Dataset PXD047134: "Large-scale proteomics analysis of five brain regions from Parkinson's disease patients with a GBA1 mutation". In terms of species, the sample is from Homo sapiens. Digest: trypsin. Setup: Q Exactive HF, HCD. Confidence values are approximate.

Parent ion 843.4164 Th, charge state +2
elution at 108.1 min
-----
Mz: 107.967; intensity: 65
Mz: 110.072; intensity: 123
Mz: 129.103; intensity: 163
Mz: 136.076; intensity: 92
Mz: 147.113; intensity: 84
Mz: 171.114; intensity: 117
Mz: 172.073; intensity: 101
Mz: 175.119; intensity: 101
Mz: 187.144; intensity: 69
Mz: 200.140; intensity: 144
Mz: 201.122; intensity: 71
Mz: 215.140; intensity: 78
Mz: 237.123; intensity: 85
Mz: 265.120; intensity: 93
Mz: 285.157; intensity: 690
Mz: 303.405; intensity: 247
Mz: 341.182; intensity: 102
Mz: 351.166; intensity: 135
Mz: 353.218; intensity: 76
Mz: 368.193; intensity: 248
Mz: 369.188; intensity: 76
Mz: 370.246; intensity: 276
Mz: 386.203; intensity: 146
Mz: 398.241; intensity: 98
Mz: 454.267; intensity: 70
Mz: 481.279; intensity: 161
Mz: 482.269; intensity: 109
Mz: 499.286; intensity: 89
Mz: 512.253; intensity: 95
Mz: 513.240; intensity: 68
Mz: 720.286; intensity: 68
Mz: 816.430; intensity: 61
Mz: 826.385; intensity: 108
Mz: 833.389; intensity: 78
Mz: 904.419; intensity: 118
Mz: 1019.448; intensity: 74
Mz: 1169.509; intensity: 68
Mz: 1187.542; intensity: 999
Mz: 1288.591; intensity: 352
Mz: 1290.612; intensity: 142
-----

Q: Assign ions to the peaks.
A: 147.113 -> y1 +K | 512.253 -> y4 +YCV | 833.389 -> y7 +GTY | 904.419 -> y8 +A | 1019.448 -> y9 +D | 1187.542 -> y11 +PA | 1288.591 -> y12 +T | 171.114 -> b2 +IG | 285.157 -> b3 +N | 398.241 -> b4 +I | 499.286 -> b5 +T | 129.103 -> y1-H2O | 481.279 -> b5-H2O | 370.246 -> a4 | 172.073 -> internal-GN | 187.144 -> internal-IT-CO | 215.140 -> internal-IT | 237.123 -> internal-TY-CO | 265.120 -> internal-TY | 386.203 -> internal-GNIT | 136.076 -> imm. Y

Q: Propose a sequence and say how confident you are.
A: IGNITPADAGTYYCVK (high, 99%)

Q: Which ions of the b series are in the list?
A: b2, b3, b4 and b5.

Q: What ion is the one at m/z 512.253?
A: The identity of the m/z 512.253 peak is y4: the last 4 residues (YCVK), charge 1+.